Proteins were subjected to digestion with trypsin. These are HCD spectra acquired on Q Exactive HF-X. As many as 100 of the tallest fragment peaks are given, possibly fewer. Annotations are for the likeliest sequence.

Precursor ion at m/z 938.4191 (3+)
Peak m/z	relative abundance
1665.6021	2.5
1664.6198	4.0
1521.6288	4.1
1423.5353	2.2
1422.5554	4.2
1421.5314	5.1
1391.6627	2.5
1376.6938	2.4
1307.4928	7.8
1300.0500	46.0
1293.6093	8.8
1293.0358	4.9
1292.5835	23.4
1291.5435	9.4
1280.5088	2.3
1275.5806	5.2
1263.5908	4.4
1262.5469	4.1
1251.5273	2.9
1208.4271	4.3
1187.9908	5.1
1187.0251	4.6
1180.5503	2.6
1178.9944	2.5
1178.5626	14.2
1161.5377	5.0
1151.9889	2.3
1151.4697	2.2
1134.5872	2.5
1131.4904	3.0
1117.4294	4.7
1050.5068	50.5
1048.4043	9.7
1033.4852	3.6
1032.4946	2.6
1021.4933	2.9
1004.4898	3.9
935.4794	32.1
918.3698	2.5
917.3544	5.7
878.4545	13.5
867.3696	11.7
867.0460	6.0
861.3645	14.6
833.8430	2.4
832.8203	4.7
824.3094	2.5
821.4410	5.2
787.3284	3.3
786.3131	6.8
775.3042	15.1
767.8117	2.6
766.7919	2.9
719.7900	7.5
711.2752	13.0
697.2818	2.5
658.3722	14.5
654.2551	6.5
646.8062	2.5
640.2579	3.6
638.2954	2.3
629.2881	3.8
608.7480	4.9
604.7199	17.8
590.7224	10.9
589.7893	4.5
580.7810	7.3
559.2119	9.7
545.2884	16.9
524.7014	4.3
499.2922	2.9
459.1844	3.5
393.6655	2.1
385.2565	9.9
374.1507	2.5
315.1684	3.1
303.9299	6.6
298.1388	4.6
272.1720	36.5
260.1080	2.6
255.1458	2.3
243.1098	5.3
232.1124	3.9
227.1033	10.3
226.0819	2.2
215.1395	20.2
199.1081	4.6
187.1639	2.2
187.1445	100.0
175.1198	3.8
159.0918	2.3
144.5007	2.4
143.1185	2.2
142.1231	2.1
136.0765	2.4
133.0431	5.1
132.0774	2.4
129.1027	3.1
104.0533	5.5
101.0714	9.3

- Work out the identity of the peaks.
  175.1198 y1; 272.1720 y2; 385.2565 y3; 545.2884 y4; 658.3722 y5; 821.4410 y6; 878.4545 y7; 935.4794 y8; 1050.5068 y9; 1178.5626 y10; 589.7893 y10²⁺; 646.8062 y11²⁺; 1391.6627 y12; 1151.4697 y19²⁺; 1187.0251 y20²⁺; 1251.5273 y21²⁺; 1300.0500 y22²⁺; 215.1395 b2; 1131.4904 b10; 1262.5469 b11; 1422.5554 b12; 1521.6288 b13; 255.1458 y2-NH3; 1033.4852 y9-NH3; 1161.5377 y10-NH3; 1275.5806 y11-NH3; 638.2954 y11-NH3²⁺; 1291.5435 y22-NH3²⁺; 187.1445 a2; 199.1081 internal-PE-CO; 227.1033 internal-PE; 232.1124 internal-C[+57.0215]V-CO; 243.1098 internal-NQ; 260.1080 internal-C[+57.0215]V; 298.1388 internal-PEA; 374.1507 internal-C[+57.0215]VN; 101.0714 imm Q; 104.0533 imm M; 133.0431 imm C(cam); 136.0765 imm Y

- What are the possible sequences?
  #1 TIPEAC[+57.0215]RGDMMC[+57.0215]VNQN[+0.9840]GGYLC[+57.0215]IPR: very high

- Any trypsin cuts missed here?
  n = 1; after R7.

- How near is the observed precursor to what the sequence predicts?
  Expected m/z 938.4147; deviation +4.7 ppm.

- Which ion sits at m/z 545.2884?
  m/z 545.2884: y4, the last 4 residues (CIPR), charge 1+.